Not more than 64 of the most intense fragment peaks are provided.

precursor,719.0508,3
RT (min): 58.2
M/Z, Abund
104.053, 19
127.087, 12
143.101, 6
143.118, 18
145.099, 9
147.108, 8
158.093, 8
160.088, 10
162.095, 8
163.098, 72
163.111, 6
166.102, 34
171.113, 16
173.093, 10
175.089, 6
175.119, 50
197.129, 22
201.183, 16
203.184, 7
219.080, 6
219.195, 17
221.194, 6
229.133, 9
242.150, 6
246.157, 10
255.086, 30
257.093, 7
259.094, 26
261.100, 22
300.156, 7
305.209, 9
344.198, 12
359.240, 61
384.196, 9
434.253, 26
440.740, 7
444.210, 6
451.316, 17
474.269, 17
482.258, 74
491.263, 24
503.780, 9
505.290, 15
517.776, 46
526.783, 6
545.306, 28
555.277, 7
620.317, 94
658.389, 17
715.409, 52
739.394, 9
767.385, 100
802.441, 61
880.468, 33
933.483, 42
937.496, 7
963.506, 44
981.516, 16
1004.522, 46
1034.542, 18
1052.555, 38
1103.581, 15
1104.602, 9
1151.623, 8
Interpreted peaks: immonium M (104.053), internal-AV-CO (143.118), y1-NH3 (158.093), internal-AV (171.113), internal-TA (173.093), y1 (175.119), internal-MS (219.080), y2-NH3 (229.133), internal-AVA (242.150), y2 (246.157), internal-IAD (300.156), y3 (359.240), b1 (434.253), y4 (474.269), b2 (505.290), y5 (545.306), b3 (620.317), y6 (658.389), y7 (715.409), a4 (739.394), b4 (767.385), y8 (802.441), b5 (880.468), y9 (933.483), b6-H2O (963.506), b6 (981.516), y10 (1004.522), b7-H2O (1034.542), b7 (1052.555), y11 (1103.581), b8 (1151.623)
Interpretation: [iTRAQ8plex]-EADFLTAVAMSGIADLAR, very strong, 99%
Mods: an iTRAQ 8-plex tag on the N-terminus | Elemental formula: C87[13C]7H155N24[15N]O30S | Calculated monoisotopic mass: 2154.1298 Da | Error: +0.4 ppm | Matched intensity: 61% | Cleavages seen: 17 of 17 | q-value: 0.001 | Source protein: SAC3/GANP/THP3 conserved domain-containing protein (PCOR1329_LOCUS58728, A0ABN9VN56) | Precursor neutral mass: 2154.131 Da | Stretches of unproven order: none

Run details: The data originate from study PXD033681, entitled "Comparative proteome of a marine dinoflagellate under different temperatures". Species: Prorocentrum donghaiense. Proteins were subjected to digestion with trypsin. Peptides were fragmented with HCD and the spectra were recorded on Q Exactive.